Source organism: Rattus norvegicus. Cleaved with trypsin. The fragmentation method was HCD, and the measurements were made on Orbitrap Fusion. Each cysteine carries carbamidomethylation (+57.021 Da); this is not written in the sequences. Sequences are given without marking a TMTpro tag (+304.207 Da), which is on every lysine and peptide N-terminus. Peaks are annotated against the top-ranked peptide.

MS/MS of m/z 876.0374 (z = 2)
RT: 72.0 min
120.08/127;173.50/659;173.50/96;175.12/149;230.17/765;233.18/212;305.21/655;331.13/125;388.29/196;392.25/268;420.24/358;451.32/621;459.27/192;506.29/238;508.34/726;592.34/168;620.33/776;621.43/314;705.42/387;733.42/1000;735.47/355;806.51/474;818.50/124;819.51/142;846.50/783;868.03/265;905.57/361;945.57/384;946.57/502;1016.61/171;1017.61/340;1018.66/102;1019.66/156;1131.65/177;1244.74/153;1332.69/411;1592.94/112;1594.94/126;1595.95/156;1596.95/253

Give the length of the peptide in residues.
11 residues in total.

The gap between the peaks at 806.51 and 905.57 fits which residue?
A difference of 99.06 is observed; it matches valine (V), residue mass 99.07.

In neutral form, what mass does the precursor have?
1750.060 Da, where the mass equals 2 times (m/z − 1.00728).

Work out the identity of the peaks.
305.21 -> whole tag, 392.25 -> b1, 451.32 -> y1, 506.29 -> b2, 508.34 -> y2, 592.34 -> a3, 620.33 -> b3, 621.43 -> y3, 705.42 -> a4, 733.42 -> b4, 735.47 -> y4, 806.51 -> y5, 818.50 -> a5, 846.50 -> b5, 905.57 -> y6, 945.57 -> b6, 1016.61 -> b7, 1018.66 -> y7

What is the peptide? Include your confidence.
#1 SNNLIVANLGK (confidence 0.99)

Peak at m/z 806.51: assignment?
m/z 806.51 is identified as y5, representing the last 5 residues (ANLGK), charge 1+.

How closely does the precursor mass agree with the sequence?
theoretical_mz=876.0372; error=+0.2 ppm.

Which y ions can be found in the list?
y1, y2, y3, y4, y5, y6 and y7.